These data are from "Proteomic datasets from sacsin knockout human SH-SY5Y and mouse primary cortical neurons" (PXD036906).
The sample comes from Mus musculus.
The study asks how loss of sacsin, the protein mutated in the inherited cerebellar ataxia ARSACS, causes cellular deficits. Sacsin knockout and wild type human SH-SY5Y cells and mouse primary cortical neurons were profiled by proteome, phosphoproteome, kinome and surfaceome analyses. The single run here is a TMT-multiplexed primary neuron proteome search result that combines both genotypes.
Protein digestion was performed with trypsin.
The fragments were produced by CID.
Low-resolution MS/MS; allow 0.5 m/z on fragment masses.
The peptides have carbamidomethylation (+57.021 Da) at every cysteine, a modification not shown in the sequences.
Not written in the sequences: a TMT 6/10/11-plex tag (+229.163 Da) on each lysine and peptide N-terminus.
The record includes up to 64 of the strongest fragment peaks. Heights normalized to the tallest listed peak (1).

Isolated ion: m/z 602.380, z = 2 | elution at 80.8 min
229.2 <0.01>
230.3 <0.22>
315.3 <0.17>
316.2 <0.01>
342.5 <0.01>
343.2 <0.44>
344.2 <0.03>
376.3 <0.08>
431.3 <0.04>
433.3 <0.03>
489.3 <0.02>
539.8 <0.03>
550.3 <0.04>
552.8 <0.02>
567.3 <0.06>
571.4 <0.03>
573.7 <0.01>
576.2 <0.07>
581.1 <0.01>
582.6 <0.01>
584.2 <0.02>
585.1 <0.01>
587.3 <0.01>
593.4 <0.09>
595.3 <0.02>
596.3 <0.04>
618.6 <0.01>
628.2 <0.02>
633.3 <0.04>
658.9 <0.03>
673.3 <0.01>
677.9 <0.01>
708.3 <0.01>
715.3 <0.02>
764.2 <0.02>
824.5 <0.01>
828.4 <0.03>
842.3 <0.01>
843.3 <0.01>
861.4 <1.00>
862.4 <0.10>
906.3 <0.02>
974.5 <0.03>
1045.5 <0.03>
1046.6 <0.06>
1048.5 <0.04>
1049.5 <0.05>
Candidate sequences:
  LPMGSIK (near certain)
Modified residues: only the fixed ones
Molecular formula: C49[13C]8H100N10[15N]2O13S
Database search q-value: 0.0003
Species: Mus musculus
Measured neutral mass: 1202.745 Da
Interpreted peaks: 315.3 a1 | 343.2 b1 | 376.3 y1 | 431.3 y6^2 | 571.4 b3 | 576.2 y3 | 593.4 precursor-H2O^2 | 633.3 y4 | 715.3 b5 | 764.2 y5 | 828.4 b6 | 861.4 y6 | 862.4 y6 M+1